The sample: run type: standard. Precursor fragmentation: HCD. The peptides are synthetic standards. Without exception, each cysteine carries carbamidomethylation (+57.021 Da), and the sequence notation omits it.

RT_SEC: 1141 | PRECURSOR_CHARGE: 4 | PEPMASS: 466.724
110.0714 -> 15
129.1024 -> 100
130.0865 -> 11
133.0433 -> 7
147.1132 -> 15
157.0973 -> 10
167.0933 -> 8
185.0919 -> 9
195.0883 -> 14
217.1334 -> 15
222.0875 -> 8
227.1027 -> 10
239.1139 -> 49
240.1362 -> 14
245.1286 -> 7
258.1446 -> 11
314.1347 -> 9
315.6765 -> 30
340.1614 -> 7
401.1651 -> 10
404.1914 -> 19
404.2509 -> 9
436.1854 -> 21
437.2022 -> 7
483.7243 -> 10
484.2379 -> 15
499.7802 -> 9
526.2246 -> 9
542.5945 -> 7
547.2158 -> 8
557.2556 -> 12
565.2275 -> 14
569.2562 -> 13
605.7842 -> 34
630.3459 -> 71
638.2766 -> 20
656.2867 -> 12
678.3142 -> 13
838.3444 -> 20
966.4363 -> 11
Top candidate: THTGEKPFKCLECEK - 0.99
Molecular formula: C79H126N22O26S2; Calculated mass: 1862.8655 Da; Bond coverage: 11 of 14
Peak labels: 147.1132 = y1, 436.1854 = y3, 565.2275 = y4, 678.3142 = y5, 838.3444 = y6, 966.4363 = y7, 483.7243 = y7²⁺, 557.2556 = y8²⁺, 605.7842 = y9²⁺, 404.1914 = y9³⁺, 542.5945 = y13³⁺, 239.1139 = b2, 340.1614 = b3, 526.2246 = b5, 129.1024 = y1-H2O, 130.0865 = y1-NH3, 258.1446 = y2-H2O, 547.2158 = y4-H2O, 217.1334 = int(PF-CO), 245.1286 = int(PF), 110.0714 = Imm-H, 133.0433 = Imm-C(cam)